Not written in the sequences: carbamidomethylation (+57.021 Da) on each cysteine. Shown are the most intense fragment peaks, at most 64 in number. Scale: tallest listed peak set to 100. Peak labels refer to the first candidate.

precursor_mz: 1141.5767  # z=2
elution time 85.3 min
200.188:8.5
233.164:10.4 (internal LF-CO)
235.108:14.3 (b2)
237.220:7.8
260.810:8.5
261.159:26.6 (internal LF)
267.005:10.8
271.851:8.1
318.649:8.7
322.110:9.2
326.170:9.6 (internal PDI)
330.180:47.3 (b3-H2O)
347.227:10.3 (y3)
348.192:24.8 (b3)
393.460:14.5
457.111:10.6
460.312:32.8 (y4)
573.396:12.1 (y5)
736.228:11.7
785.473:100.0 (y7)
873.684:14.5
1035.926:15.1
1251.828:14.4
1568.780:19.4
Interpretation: FSLFLDDTLNSEDPDILLSK (90%)
PTMs: none
Chemical formula: C103H160N22O36
Calculated monoisotopic mass: 2281.1366 Da
Intensity explained: 64%
Bonds covered: 6 of 19
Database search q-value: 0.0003
Stretches of unproven order: F1-S2, F4-D13, P14-D15, L18-K20

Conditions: The sample comes from Schistosoma mansoni. Recorded for this sample: material: esophageal fragment of adult worm; time: adult, 45 days after mouse infection. Digested with trypsin. Instrument of acquisition: Q Exactive HF.